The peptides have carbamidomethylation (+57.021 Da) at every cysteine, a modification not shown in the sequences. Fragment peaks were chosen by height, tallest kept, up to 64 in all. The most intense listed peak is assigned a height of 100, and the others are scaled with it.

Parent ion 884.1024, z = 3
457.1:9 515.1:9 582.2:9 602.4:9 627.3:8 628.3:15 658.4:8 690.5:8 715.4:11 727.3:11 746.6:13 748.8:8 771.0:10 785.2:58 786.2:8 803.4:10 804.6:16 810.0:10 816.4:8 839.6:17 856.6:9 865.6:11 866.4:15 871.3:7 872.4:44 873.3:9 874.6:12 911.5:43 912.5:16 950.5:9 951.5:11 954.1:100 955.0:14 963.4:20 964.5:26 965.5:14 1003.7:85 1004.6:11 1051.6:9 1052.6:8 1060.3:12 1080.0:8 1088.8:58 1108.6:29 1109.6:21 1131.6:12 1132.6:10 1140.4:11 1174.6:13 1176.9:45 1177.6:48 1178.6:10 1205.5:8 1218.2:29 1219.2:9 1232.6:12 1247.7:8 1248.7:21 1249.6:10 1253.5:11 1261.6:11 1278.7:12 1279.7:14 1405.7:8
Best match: QSSGDGLVNDGQIFTGYPVIGFNHK - confident
Elemental formula: C118H176N32O38
Theoretical neutral mass: 2649.2823 Da
Error: +1.1 ppm
Intensity explained: 43%
Backbone bonds with an ion: 14 of 24
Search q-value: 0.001
Precursor neutral mass: 2649.285 Da
Order taken from the database: G4-D5, N9-D10, G11-I13, G16-Y17, P18-V19, G21-K25
Assigned peaks: b5-H2O+ (457.1); b6-NH3+ (515.1); y5+ (602.4); b7-H2O+ or b13-H2O++ (627.3); b7-NH3+ (628.3); y12++ (690.5); y6+ (715.4); b8-NH3+ (727.3); y15++ (839.6); y8+ (911.5); y8+ isotope (912.5); y17++ (954.1); y18++ (1003.7); y19++ (1060.3); y20++ (1088.8); y10+ (1131.6); y10+ isotope (1132.6); y22++ (1174.6); y23++ (1218.2); y11+ (1232.6); y24++ (1261.6)

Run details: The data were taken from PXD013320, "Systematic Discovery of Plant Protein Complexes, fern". The sample material stems from Ceratopteris richardii. Conditions of this sample: run type: fraction series; material: frond extract; extract: native extract, size exclusion chromatography. Protein digestion was performed with trypsin. Measured on Orbitrap Fusion. Expect fragment mass errors of up to 0.5 m/z.